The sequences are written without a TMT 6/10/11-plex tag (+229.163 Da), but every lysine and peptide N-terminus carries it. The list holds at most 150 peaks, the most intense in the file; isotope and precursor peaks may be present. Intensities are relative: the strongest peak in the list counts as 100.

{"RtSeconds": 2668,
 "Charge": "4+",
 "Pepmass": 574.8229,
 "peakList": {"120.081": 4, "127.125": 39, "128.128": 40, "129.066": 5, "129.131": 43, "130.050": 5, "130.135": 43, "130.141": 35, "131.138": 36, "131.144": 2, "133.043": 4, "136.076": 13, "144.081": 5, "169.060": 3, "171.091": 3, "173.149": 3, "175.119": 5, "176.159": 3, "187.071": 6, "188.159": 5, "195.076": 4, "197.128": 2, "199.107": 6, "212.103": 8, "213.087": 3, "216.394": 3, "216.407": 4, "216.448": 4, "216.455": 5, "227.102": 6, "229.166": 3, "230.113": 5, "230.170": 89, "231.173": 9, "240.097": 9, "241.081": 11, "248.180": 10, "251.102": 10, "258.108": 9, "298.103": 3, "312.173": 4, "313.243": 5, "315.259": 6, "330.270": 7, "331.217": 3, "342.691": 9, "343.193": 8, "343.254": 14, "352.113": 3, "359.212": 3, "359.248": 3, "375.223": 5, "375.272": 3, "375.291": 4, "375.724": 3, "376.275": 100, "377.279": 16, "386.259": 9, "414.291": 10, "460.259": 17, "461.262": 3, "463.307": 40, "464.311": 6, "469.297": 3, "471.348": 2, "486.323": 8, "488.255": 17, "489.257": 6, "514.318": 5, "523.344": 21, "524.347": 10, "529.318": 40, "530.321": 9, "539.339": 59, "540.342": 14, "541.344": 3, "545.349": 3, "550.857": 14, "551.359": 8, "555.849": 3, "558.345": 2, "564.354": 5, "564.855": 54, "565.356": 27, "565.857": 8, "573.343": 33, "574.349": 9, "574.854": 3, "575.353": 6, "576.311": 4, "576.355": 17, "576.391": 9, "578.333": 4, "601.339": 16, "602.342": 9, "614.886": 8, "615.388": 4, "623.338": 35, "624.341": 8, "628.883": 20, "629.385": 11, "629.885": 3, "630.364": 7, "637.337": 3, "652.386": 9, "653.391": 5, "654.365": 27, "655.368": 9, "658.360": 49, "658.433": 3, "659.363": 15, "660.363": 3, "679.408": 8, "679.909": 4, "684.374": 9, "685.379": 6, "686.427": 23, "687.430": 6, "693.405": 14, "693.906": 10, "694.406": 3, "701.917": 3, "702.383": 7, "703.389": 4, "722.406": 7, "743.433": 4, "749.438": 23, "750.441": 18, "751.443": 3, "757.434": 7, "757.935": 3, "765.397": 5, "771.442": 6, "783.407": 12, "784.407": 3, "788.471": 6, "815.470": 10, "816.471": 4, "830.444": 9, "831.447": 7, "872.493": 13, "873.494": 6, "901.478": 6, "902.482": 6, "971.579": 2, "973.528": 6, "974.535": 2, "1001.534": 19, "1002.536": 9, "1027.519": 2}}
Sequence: LADELKQEQEN[+0.9840]YK (0.99)
Calculated mass: 2295.2567 Da | Precursor error: +2.5 ppm | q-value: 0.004 | Protein: Paramyosin (A0A286QYA2) | Residues: 688-700 | Precursor neutral mass: 2295.262 Da | Order not shown by the fragments: none
Fragment ions: 127.125 = reporter ion, 128.128 = reporter ion, 129.131 = reporter ion, 130.135 = reporter ion, 130.141 = reporter ion, 131.138 = reporter ion, 131.144 = reporter ion, 136.076 = immonium Y, 230.170 = intact tag, 231.173 = intact tag isotope, 315.259 = a1, 343.254 = b1, 359.248 = y1-NH3, 376.275 = y1, 377.279 = y1 isotope, 414.291 = b2, 489.257 = y12^4, 529.318 = b3, 530.321 = b3 isotope, 539.339 = y2, 540.342 = y2 isotope, 541.344 = y2 2nd isotope, 555.849 = b6-H2O^2, 564.855 = b6^2, 565.356 = b6^2 isotope, 565.857 = b6^2 2nd isotope, 628.883 = b7^2, 629.385 = b7^2 isotope, 629.885 = b7^2 2nd isotope, 630.364 = a4, 637.337 = y3-NH3, 654.365 = y3, 655.368 = y3 isotope, 658.360 = b4, 659.363 = b4 isotope, 660.363 = b4 2nd isotope, 693.405 = b8^2, 693.906 = b8^2 isotope, 694.406 = b8^2 2nd isotope, 757.434 = b9^2, 757.935 = b9^2 isotope, 765.397 = y4-H2O, 771.442 = b5, 783.407 = y4, 784.407 = y4 isotope

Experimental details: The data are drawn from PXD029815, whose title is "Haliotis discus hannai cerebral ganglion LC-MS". Sample origin: Haliotis discus hannai. Experimental condition: run type: fraction series; material: cerebral ganglion; time of day: 00:00 (group D) and 12:00 (group L) mixed in TMT set. Proteolysis: trypsin. The mass spectrometer used was LTQ FT, with HCD as the fragmentation method.